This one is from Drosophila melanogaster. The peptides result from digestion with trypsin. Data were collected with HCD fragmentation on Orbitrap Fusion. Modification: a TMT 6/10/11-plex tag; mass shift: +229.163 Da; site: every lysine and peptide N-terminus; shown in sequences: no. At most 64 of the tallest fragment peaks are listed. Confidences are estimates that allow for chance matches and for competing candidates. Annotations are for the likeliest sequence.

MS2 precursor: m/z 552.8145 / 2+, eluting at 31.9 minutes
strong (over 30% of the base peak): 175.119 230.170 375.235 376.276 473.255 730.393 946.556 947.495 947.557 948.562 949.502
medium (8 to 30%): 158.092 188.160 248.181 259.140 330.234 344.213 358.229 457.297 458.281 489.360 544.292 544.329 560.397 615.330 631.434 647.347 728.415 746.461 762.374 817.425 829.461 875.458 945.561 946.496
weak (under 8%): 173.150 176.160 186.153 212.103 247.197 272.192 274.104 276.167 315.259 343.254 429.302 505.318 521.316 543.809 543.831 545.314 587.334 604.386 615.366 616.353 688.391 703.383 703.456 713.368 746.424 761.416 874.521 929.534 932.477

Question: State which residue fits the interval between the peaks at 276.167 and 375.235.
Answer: For a gap of 99.068, the match is valine (V), with residue mass 99.068.

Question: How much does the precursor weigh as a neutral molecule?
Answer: First m/z − 1.00728, then × 2: 1103.614 Da.

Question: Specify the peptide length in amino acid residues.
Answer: 8 amino acid residues.

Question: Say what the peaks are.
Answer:
  158.092 y1-NH3+
  175.119 y1+
  230.170 intact tag
  259.140 y2-NH3+
  274.104 internal SAD
  276.167 y2+
  344.213 b1+
  375.235 y3+
  429.302 a2+
  457.297 b2+
  543.809 prec-H2O++
  544.329 b3+
  615.366 b4+
  713.368 b5-NH3+
  730.393 b5+
  761.416 y7+
  829.461 b6+

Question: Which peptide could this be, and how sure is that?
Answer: NLSADVTR
Match probability: 99%

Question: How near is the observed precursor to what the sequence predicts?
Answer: The calculated m/z is 552.8142, so the error is +0.6 ppm.

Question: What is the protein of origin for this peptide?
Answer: EG:100G10.1 protein (EG:100G10.1, O76861), residues 490 to 497.

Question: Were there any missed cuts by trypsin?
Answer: Missed sites: 0.

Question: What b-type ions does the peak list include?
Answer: b1, b2, b3, b4, b5 and b6.